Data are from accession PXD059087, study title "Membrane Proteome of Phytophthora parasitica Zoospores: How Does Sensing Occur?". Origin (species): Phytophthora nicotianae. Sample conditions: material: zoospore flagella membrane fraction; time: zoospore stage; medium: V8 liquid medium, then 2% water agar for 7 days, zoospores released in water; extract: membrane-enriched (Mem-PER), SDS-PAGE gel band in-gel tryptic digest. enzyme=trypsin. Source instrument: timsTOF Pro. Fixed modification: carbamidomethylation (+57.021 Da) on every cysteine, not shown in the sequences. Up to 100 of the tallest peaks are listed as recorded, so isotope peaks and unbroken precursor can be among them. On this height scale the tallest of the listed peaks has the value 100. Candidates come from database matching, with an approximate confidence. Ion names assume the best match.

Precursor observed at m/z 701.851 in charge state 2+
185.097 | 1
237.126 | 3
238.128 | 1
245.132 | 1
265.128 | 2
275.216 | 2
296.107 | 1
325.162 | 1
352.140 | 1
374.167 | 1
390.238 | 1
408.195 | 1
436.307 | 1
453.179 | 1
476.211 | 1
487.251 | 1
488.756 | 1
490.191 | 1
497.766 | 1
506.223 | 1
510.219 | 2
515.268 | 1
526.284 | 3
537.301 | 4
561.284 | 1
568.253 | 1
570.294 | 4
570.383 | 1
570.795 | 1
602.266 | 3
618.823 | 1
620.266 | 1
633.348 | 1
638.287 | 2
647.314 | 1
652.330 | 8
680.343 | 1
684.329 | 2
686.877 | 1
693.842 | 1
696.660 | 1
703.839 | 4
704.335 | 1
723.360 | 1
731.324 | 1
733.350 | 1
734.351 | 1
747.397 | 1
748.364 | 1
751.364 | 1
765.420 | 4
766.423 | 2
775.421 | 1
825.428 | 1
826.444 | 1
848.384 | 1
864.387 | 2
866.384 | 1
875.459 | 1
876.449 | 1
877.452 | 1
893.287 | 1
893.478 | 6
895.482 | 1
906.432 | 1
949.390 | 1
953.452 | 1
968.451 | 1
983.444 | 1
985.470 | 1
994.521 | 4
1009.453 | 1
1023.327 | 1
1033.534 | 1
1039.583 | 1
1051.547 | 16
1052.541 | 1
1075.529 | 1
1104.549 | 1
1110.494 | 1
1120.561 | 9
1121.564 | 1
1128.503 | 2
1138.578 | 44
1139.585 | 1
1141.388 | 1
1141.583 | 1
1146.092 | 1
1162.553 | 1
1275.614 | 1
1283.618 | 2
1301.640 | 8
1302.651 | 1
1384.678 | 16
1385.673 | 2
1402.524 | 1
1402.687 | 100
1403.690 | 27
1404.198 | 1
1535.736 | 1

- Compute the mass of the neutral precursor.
  Taking the proton mass 1.00728 off the m/z and then multiplying by 2 gives 1401.687 Da.

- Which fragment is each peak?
  prec (1402.687); y10 (1138.578); prec 13C (1403.690); y9 (1051.547); y10-H2O (1120.561); y11 (1301.640); y5 (652.330); y7 (893.478); y6 (765.420); y4 (537.301); y8 (994.521); y9++ (526.284); a2 (237.126); b10 (1128.503); y11-H2O (1283.618); b6 (638.287); y6 13C (766.423); b5 (510.219); b8 (866.384); b7-NH3 (734.351); b7 (751.364); y10 13C (1139.585); internal-SGTQ (374.167); b6-H2O (620.266); b8-H2O (848.384); y8++ (497.766); y10-H2O 13C (1121.564); y9-H2O (1033.534); y3 (390.238); internal-DFDK (506.223); a2 13C (238.128); b7-H2O (733.350); y7-NH3 (876.449); y11 13C (1302.651); y7-H2O (875.459); y6-H2O (747.397); y9 13C (1052.541); y10-NH3++ (561.284); y7-NH3 13C (877.452); y8-H2O++ (488.756); b10-H2O (1110.494)

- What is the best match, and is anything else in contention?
  * TYSGTQIDFDKK, 99%

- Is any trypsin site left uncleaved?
  Yes, 1: after K11.